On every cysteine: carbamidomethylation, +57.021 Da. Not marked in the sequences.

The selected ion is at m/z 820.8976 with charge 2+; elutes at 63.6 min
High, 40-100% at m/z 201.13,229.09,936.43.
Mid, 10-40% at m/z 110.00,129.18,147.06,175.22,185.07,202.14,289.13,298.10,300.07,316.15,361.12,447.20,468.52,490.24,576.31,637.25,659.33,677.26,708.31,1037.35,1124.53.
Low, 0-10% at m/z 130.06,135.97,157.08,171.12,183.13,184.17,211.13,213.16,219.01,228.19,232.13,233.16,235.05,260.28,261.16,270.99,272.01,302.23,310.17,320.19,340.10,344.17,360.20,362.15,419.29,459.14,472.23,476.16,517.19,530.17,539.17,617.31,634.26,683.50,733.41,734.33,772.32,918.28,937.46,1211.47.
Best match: DLSNSSTPMAFETLK (0.99)
PTMs: none | Molecular formula: C70H113N17O26S | Calculated mass: 1639.7763 Da | Precursor mass error: +2.6 ppm | Bond coverage: 12 of 14 | Measured neutral mass: 1639.781 Da | Residues whose order the peaks leave open: D1-L2, P8-M9
Labelled peaks: y1 at 147.06, a2 at 201.13, b2-18 at 211.13, b2 at 229.09, y2 at 260.28, b3-18 at 298.10, b3 at 316.15, y3-17 at 344.17, y3 at 361.12, y3 13C at 362.15, y4-18 at 472.23, y4 at 490.24, b5 at 517.19, y5 at 637.25, a7 at 677.26, y6 at 708.31, y8 at 936.43, y8 13C at 937.46, y9 at 1037.35, y10 at 1124.53, y11 at 1211.47

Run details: The sample is from Salmonella phage SPN3US. Experimental condition: material: cells; medium: M9CA medium with glucose. The protein sample was treated with trypsin for digestion. Data acquired on Orbitrap Fusion Lumos. Fragment m/z values are accurate only to about 0.5.